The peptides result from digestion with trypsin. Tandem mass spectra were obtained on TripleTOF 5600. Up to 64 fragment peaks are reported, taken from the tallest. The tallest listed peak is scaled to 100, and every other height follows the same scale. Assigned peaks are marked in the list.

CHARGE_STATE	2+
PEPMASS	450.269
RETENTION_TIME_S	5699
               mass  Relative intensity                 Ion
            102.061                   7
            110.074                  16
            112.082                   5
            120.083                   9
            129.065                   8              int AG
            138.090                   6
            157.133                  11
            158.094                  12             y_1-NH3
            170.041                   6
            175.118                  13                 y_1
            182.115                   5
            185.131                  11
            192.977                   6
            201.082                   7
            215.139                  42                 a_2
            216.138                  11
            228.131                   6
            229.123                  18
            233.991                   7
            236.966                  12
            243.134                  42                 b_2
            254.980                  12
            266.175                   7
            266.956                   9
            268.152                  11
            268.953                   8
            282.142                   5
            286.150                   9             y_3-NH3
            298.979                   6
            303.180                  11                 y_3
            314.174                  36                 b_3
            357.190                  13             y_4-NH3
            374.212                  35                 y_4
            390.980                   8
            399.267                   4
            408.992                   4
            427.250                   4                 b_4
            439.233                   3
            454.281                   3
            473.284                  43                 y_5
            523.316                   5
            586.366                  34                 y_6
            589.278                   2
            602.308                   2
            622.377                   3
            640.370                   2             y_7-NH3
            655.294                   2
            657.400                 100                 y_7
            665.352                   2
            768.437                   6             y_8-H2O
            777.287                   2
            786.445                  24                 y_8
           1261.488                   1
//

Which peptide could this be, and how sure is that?
LEALVAGAR
Certainty: 99%
Lower-ranked matches: none

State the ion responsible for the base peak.
The peak at m/z 657.400 is the ion y_7, which here means the last 7 residues (ALVAGAR), charge 1+.

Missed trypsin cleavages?
No, none.

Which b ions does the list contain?
b2, b3 and b4.

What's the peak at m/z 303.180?
For m/z 303.180, the assignment is y_3: the last 3 residues (GAR), charge 1+.